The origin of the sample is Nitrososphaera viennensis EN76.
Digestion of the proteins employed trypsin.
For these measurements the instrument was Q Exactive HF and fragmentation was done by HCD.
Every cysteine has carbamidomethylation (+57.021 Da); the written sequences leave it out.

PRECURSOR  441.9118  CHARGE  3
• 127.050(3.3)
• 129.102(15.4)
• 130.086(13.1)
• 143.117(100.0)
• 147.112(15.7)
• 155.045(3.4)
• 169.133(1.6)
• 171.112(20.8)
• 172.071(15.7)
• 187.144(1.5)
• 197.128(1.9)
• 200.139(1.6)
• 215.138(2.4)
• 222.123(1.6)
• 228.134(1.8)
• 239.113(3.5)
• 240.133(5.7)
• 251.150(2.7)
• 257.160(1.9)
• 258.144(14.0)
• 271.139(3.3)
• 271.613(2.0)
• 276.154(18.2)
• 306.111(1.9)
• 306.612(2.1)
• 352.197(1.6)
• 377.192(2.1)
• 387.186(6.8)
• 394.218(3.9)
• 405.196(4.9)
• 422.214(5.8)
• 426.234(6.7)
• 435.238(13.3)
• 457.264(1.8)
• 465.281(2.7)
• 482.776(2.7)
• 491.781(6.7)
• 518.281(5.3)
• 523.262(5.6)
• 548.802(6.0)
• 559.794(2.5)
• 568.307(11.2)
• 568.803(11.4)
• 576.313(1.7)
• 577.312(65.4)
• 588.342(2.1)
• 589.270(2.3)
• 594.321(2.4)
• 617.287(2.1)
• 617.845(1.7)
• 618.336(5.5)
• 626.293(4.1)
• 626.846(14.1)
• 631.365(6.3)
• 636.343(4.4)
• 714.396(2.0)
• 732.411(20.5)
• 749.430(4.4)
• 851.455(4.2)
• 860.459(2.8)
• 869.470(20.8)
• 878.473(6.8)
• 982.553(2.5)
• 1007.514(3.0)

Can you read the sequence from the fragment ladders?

For precursor m/z 441.9118 and charge 3+: neutral mass 1322.714 Da.

y series read C-terminus first; origin at water plus a proton (19.018):
y1 147.112: +128.094 = K
y2 276.154: +129.042 = E
y3 405.196: +129.042 = E
y4 518.281: +113.085 = L/I
y5 631.365: +113.084 = L/I
y6 732.411: +101.046 = T
y7 869.470: +137.059 = H
y8 982.553: +113.083 = L/I
What remains between the final y ion and the whole peptide (MH+)? 341.17 = an unresolved gap

In the b series, reading runs from the N-terminus and begins at a proton (1.007):
b2 171.112: +170.105 = possibly A + V, or G + L/I
b3 228.134: +57.022 = G

Joining the ladders at b 228.134 and y 982.553: 114.04 = N

Partial sequence: [gap 170.105]GNLHTLLEEK. Read L as L or I.

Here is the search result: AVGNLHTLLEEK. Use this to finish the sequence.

170.105 Da is AV, whose residues add up to 170.106.
The whole peptide comes to 1322.719 Da, against 1322.714 measured.

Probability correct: 99%
Fragment annotation: y1-18 (129.10), y1-17 (130.09), a2 (143.12), y1 (147.11), b2 (171.11), int(GN) (172.07), int(TL-28) (187.14), int(TL-18) (197.13), a3 (200.14), int(TL) (215.14), b3 (228.13), int(HT) (239.11), int(LH) (251.15), y2-18 (258.14), int(VGN) (271.14), y2 (276.15), int(LHT) (352.20), y3-18 (387.19), y3 (405.20), int(GNLH) (422.21), y7-18^2+ (426.23), y7^2+ (435.24), int(TLLE) (457.26), int(LHTL) (465.28), y8-18^2+ (482.78), y8^2+ (491.78), y4 (518.28), y9^2+ (548.80), y10-18^2+ (568.31), y10-17^2+ (568.80), y10^2+ (577.31), y11-18^2+ (617.85), y11-17^2+ (618.34), y11^2+ (626.85), y5 (631.37), y6-18 (714.40), y6 (732.41), y7-18 (851.46), y7 (869.47), y8 (982.55)